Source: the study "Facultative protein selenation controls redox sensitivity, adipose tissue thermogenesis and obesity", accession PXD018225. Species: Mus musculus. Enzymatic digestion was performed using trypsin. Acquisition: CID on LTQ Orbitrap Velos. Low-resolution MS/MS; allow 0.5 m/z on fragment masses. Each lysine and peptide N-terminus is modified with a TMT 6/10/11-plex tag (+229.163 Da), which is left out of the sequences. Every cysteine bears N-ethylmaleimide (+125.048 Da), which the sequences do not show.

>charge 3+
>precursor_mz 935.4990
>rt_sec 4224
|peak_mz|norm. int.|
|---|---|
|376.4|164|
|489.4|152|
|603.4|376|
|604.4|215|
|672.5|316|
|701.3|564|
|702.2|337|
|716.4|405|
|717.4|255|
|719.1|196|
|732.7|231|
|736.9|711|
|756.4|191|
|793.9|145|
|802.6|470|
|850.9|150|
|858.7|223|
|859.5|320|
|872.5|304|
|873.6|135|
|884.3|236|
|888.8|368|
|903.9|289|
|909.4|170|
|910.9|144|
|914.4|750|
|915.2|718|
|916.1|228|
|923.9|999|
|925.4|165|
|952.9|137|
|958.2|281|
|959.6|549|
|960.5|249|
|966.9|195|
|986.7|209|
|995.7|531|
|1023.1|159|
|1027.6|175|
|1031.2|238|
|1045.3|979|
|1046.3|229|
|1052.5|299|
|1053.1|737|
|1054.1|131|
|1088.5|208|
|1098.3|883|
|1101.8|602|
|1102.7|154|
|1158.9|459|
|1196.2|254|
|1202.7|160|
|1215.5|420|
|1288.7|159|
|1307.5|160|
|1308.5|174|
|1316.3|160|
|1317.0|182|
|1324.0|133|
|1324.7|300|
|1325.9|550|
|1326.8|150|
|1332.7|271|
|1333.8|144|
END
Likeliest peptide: T[+27.9949]REGNDLYHEMIESGVINLK 0.70
Interpreted peaks: 376.4 = y_1, 489.4 = y_2, 603.4 = y_3, 672.5 = b_9^2, 701.3 = b_4, 702.2 = b_4 M+1, 716.4 = y_4, 736.9 = b_10^2, 802.6 = b_11^2, 858.7 = b_12^2, 872.5 = y_6, 873.6 = y_6 M+1, 914.4 = b_13-H2O^2, 923.9 = b_13^2, 959.6 = y_7, 960.5 = y_7 M+1, 966.9 = b_14^2, 986.7 = y_15-H2O^2 or b_15-H2O^2, 995.7 = y_15^2 or b_15^2, 1045.3 = b_16^2, 1052.5 = y_16^2, 1088.5 = y_8, 1101.8 = b_17^2, 1158.9 = b_18^2, 1215.5 = b_19^2, 1332.7 = y_10, 1333.8 = y_10 M+1